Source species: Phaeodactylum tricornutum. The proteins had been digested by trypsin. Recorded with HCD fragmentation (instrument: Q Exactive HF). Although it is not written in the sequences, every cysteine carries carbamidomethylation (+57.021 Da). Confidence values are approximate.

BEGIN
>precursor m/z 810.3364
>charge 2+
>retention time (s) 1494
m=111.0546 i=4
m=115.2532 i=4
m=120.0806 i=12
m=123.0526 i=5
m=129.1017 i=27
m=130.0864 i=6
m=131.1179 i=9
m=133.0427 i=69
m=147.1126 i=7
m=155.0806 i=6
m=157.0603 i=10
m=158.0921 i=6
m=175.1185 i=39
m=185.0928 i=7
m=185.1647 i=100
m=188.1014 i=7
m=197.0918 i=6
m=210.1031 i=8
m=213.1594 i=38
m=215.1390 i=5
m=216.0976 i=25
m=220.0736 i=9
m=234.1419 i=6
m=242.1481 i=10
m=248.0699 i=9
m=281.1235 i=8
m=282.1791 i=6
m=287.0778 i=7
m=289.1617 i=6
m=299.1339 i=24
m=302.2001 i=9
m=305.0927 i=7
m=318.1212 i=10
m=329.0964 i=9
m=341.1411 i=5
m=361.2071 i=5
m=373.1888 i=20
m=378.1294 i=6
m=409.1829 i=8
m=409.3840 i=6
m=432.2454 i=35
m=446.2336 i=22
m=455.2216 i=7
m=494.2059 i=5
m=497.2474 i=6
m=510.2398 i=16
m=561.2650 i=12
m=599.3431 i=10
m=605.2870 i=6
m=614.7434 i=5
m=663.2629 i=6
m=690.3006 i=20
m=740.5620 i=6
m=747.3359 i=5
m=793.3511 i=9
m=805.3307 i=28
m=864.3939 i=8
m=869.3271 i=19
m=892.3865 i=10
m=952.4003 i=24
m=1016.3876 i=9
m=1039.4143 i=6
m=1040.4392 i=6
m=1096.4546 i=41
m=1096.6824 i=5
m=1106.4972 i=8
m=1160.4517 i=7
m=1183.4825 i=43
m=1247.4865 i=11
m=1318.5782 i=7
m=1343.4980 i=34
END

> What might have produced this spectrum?
VICSGSFDEDTSM[+15.9949]R
Certainty: almost certain, 99%

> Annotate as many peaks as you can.
y1: 175.1185
y3: 409.1829
y4: 510.2398
y7: 869.3271
y8: 1016.3876
y10: 1160.4517
y11: 1247.4865
b2: 213.1594
b3: 373.1888
y1-NH3: 158.0921
y4-CH4SO: 446.2336
y5-CH4SO: 561.2650
y6-CH4SO: 690.3006
y7-CH4SO: 805.3307
y8-CH4SO: 952.4003
y10-CH4SO: 1096.4546
y11-CH4SO: 1183.4825
a2: 185.1647
int(CSG-H2O): 287.0778
int(CSG): 305.0927
F immonium: 120.0806
C(cam) immonium: 133.0427

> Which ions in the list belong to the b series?
b2 and b3.

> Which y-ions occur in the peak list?
y1, y3, y4, y7, y8, y10 and y11.

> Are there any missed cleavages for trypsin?
Missed cleavages: none.

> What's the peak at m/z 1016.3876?
The ion observed at m/z 1016.3876 is y8. It represents the last 8 residues (FDEDTSMR), charge 1+.